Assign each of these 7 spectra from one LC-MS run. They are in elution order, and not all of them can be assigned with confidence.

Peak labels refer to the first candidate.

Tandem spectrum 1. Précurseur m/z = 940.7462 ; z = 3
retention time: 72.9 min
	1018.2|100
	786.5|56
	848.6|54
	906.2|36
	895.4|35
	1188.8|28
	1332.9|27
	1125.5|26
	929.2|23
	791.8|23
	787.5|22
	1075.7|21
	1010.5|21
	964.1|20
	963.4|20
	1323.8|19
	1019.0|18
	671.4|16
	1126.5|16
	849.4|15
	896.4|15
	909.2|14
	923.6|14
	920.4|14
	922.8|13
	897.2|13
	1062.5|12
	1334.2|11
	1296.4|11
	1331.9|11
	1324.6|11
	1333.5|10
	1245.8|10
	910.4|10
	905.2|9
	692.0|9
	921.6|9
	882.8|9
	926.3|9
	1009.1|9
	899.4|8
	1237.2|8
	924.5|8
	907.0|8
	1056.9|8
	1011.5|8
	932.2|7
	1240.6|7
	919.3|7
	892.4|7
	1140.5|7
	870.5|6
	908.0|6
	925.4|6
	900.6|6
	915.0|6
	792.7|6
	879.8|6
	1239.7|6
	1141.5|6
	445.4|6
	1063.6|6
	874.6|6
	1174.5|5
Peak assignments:
895.4	y9
1010.5	y10
1125.5	y11
879.8	y17^2
1018.2	y19^2
1075.7	y20^2
1188.8	y22^2
1245.8	y23^2
445.4	b2
671.4	b4
786.5	b5
899.4	b6
1062.5	b7
848.6	b13^2
906.2	b14^2
963.4	b15^2
1323.8	b23^2
1009.1	y19-H2O^2
787.5	b5 isotope
896.4	y9 isotope
1011.5	y10 isotope
1063.6	b7 isotope
1126.5	y11 isotope
Interpretation: [TMT6plex]-TNPEDIYPSNPTDDDVSSGSSSER plus a sodium ion in place of a proton (+21.982 Da), site not determined, weak, 40%
Measured neutral mass: 2819.217 Da

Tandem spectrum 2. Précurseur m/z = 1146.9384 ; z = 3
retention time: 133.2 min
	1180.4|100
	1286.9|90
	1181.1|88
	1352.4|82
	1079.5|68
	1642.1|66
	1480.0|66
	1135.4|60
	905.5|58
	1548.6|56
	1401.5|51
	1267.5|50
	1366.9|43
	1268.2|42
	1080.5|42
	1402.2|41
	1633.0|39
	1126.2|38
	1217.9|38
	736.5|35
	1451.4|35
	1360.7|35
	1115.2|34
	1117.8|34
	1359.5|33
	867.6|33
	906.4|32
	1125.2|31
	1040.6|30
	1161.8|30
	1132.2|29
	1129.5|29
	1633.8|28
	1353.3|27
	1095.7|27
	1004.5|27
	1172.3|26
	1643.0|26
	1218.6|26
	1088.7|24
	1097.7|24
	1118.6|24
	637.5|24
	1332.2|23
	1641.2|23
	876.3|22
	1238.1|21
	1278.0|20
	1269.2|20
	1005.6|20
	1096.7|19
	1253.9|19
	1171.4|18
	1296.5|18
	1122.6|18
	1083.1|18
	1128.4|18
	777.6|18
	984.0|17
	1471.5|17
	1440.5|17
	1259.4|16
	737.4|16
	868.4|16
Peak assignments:
777.6	y8
905.5	y10
1004.5	y11
1117.8	y12
1359.5	y14
1180.4	y21^2
1238.1	y22^2
1286.9	y23^2
1352.4	y24^2
1402.2	y25^2
1451.4	y26^2
1480.0	y27^2
1548.6	y28^2
637.5	b4
736.5	b5
867.6	b6
1079.5	b8
984.0	b14^2
1040.6	b15^2
1097.7	b16^2
1161.8	b17^2
1217.9	b18^2
1267.5	b19^2
1296.5	b20^2
1633.0	b28^2
1088.7	b16-H2O^2
1122.6	a9
737.4	b5 isotope
868.4	b6 isotope
906.4	y10 isotope
1005.6	y11 isotope
1080.5	b8 isotope
1118.6	y12 isotope
1360.7	y14 isotope
Interpretation: [TMT6plex]-NHGVVMPDAN[Deamidated]K[TMT6plex]ENTLNQLVGAAFGAAGQR, weak, 45%; or [TMT6plex]-NHGVVMPDANK[TMT6plex]EN[Deamidated]TLNQLVGAAFGAAGQR, very weak, 35%
Measured neutral mass: 3437.793 Da

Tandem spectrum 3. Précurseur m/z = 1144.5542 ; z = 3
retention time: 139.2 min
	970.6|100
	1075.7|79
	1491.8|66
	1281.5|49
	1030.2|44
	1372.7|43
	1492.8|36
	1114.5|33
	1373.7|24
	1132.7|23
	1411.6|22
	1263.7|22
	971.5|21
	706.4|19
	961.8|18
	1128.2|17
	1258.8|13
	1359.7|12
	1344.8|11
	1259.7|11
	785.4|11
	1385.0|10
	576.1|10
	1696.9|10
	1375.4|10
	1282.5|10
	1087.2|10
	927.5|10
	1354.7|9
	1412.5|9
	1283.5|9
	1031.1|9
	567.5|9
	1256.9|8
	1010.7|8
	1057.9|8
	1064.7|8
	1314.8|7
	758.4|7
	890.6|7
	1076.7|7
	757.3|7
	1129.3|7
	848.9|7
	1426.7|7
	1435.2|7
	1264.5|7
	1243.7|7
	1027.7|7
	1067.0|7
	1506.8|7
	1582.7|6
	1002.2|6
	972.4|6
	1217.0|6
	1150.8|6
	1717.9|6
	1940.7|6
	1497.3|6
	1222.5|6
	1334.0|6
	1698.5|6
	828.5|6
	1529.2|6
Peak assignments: no assignments
Interpretation: unknown
Measured neutral mass: 3430.641 Da

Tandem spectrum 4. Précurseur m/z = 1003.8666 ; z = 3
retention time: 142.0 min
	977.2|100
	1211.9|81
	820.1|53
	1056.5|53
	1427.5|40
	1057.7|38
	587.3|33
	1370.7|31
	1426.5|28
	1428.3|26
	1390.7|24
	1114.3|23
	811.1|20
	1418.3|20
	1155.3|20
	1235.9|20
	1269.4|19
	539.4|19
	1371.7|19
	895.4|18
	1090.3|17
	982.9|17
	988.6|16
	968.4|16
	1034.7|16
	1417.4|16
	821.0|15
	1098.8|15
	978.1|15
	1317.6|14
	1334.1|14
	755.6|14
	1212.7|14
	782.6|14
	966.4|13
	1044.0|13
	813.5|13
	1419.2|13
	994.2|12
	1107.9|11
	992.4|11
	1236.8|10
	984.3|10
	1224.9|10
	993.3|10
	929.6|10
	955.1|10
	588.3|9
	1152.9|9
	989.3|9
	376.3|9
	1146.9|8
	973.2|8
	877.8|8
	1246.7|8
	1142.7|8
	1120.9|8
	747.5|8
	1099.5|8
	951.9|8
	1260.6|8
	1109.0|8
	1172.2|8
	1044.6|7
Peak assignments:
376.3	y1
539.4	y2
782.6	y4
895.4	y5
1152.9	y7
755.6	y8^2
820.1	y9^2
877.8	y10^2
977.2	y12^2
1211.9	y16^2
1334.1	y18^2
587.3	b3
813.5	b5
1056.5	b7
929.6	b12^2
994.2	b13^2
1317.6	b18^2
1260.6	y17-H2O^2
588.3	b3 isotope
1057.7	b7 isotope
Interpretation: [TMT6plex]-LEDLLQDAQ[Deamidated]DEK[TMT6plex]EQLNEYK[TMT6plex], moderate, 75%; or [TMT6plex]-LEDLLQ[Deamidated]DAQDEK[TMT6plex]EQLNEYK[TMT6plex], very weak, 15%
Organism: Homo sapiens
Measured neutral mass: 3008.578 Da

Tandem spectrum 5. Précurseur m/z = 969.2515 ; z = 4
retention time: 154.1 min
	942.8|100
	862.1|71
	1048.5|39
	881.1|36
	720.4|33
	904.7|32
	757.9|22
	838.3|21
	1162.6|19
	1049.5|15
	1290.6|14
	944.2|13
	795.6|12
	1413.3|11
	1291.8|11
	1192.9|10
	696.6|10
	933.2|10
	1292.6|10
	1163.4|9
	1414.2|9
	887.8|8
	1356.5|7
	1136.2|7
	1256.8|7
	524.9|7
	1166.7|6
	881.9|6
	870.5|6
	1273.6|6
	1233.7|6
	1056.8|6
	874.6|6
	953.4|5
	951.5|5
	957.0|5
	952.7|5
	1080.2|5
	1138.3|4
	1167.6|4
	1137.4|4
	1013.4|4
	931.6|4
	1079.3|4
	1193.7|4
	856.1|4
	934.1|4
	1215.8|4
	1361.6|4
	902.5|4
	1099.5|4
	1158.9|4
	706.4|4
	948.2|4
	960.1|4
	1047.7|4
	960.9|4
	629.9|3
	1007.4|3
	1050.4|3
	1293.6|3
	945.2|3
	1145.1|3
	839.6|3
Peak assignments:
951.5	y6
1048.5	y7
1162.6	y8
1233.7	y9
1290.6	y10
1361.6	y11
887.8	b12^2
944.2	b13^2
720.4	b16^3
1136.2	b17^2
757.9	b17^3
1192.9	b18^2
795.6	b18^3
1256.8	b19^2
838.3	b19^3
862.1	b20^3
881.1	b21^3
904.7	b22^3
1413.3	b23^2
942.8	b23^3
1273.6	y10-NH3
696.6	b15^3 or a2
1049.5	y7 isotope
1163.4	y8 isotope
Interpretation: [TMT6plex]-K[TMT6plex]HSADVMSEMAQIAEALLQAGANPNMQDSK[TMT6plex] as its M+1 isotope, very strong, 98%
Organism: Homo sapiens
Measured neutral mass: 3872.977 Da (M+1 peak)

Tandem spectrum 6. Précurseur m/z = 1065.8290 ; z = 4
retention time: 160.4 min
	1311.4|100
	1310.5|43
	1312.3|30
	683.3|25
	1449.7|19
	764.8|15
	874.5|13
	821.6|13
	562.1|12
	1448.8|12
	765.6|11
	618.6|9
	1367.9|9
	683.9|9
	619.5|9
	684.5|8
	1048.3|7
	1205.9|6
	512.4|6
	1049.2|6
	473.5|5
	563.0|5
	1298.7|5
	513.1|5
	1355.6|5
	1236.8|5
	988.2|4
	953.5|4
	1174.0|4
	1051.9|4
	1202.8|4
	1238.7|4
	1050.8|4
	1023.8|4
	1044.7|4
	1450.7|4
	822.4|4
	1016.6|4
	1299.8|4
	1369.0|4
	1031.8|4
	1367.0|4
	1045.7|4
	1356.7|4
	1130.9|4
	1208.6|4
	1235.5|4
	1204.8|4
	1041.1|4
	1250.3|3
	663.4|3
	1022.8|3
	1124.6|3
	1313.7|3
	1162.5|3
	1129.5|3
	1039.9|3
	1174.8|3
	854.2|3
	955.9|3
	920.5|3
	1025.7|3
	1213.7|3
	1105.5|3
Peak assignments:
1204.8	y17^2
1310.5	y19^2
1367.0	y20^2
953.5	b7
1236.8	b10
821.6	b6-NH3 or b13^2
Interpretation: [TMT6plex]-GVQ[Deamidated]PLLDAVLEYLPNPSEVQNYAILNK[TMT6plex]EDDSK[TMT6plex], very weak, 15%; or [TMT6plex]-GVQPLLDAVLEYLPNPSEVQNYAILNK[TMT6plex]EDDSK[TMT6plex] as its M+1 isotope, very weak, 10%; or [TMT6plex]-GVQPLLDAVLEYLPN[Deamidated]PSEVQNYAILNK[TMT6plex]EDDSK[TMT6plex], very weak, 10%; or [TMT6plex]-GVQPLLDAVLEYLPNPSEVQN[Deamidated]YAILNK[TMT6plex]EDDSK[TMT6plex], very weak, 5%
Measured neutral mass: 4259.287 Da

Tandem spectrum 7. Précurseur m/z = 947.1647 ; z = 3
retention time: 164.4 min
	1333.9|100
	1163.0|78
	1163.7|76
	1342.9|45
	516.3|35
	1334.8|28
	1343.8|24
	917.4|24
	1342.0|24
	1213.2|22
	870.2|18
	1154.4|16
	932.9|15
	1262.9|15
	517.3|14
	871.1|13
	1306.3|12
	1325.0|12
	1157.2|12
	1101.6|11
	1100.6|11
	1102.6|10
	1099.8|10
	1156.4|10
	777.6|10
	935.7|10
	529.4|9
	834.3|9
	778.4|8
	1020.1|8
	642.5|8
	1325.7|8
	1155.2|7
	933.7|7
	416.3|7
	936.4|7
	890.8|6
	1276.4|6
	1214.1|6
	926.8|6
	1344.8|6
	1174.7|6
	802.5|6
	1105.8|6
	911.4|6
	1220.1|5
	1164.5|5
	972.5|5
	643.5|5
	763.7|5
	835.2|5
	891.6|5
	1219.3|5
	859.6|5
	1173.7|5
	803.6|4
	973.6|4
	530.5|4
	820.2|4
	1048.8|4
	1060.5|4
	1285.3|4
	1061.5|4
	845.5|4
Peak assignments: no assignments
Interpretation: unknown
Measured neutral mass: 2838.472 Da

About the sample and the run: Species sampled: Homo sapiens. Digested with trypsin. Data were collected with CID fragmentation on Orbitrap Fusion Lumos. Fragments were measured at unit resolution, so match them within 0.5 m/z.